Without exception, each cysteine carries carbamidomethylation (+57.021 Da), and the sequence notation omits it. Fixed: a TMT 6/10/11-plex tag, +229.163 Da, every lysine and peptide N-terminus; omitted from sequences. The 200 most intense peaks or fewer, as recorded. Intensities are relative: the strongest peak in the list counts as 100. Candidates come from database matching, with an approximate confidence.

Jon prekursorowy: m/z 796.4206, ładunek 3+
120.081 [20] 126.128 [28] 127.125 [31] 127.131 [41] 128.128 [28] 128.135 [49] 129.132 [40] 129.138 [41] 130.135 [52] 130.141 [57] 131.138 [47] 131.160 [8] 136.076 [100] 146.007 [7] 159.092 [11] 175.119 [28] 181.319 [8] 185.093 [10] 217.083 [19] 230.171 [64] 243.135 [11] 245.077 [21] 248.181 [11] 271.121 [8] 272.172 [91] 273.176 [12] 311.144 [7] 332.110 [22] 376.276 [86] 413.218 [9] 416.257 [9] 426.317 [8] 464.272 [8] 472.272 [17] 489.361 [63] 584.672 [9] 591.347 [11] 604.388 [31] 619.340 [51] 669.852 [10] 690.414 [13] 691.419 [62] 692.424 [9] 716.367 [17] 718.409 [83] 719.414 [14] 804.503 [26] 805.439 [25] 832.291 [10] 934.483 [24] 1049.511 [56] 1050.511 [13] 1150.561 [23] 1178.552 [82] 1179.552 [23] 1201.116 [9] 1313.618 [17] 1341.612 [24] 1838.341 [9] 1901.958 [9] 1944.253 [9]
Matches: {"GQGFVSEDEYLEISDIK": "99%"}
Modifications: only the fixed ones; Molecular formula: C101[13C]8H169N21[15N]2O36; Calculated mass: 2386.2310 Da; Bonds covered: 13 of 16; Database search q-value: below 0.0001; Protein match: Opioid binding protein/cell adhesion molecule-like (Opcml, G5E8G3); Neutral mass: 2386.240 Da; Residues whose order the peaks leave open: G1-G3, L11-E12
Ions assigned: imm F = 120.081, tag reporter = 126.128, tag reporter = 127.125, tag reporter = 127.131, tag reporter = 128.128, tag reporter = 128.135, tag reporter = 129.132, tag reporter = 129.138, tag reporter = 130.135, tag reporter = 130.141, tag reporter = 131.138, imm Y = 136.076, internal-SE = 217.083, intact tag = 230.171, internal-LE = 243.135, internal-ED = 245.077, internal-SED = 332.110, y1 = 376.276, b3 = 472.272, y2 = 489.361, a4 = 591.347, y3 = 604.388, b4 = 619.340, a5 = 690.414, y4 = 691.419, y4 isotope = 692.424, b5 = 718.409, b5 isotope = 719.414, y5 = 804.503, b6 = 805.439, b7 = 934.483, b8 = 1049.511, b8 isotope = 1050.511, a9 = 1150.561, b9 = 1178.552, b9 isotope = 1179.552, a10 = 1313.618, b10 = 1341.612

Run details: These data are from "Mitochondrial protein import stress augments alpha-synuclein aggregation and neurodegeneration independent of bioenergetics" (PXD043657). Sample species: Mus musculus. The sample: material: spinal cord, Triton X-100 insoluble fraction; extract: 0.5% Triton X-100 insoluble fraction. enzyme=trypsin. Spectra from Orbitrap Fusion Lumos.